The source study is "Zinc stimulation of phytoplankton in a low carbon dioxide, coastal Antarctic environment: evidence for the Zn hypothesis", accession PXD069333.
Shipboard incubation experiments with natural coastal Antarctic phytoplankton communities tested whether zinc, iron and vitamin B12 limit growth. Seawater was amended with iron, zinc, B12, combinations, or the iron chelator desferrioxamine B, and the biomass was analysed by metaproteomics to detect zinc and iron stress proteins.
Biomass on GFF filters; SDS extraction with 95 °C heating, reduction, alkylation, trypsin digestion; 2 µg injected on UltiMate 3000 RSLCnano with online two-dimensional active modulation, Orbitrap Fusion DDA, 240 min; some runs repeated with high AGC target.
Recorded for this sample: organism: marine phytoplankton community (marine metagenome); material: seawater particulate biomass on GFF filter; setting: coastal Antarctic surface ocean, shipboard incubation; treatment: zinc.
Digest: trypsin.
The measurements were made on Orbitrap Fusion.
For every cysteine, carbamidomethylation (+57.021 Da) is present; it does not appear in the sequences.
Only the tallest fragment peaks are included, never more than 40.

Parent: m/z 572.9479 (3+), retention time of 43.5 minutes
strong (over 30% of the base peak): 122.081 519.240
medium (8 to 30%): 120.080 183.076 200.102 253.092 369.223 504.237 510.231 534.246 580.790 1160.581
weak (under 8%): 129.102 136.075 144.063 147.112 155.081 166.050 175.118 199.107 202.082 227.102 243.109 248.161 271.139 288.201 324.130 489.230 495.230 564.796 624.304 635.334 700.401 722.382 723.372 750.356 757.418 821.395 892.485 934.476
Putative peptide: AQAQASPEIADEHPPR
Confidence: confident
Alternative assignments: none
Monoisotopic mass: 1715.8227 Da
Mass error: -0.5 ppm
Bond coverage: 10 of 15
Observed mass: 1715.822 Da
Labelled peaks:
200.102 → b2
1160.581 → y10
369.223 → y3
183.076 → b2-NH3
580.790 → y10^2
175.118 → y1
821.395 → y7
271.139 → b3
934.476 → y8
635.334 → y5
750.356 → y6
624.304 → y11^2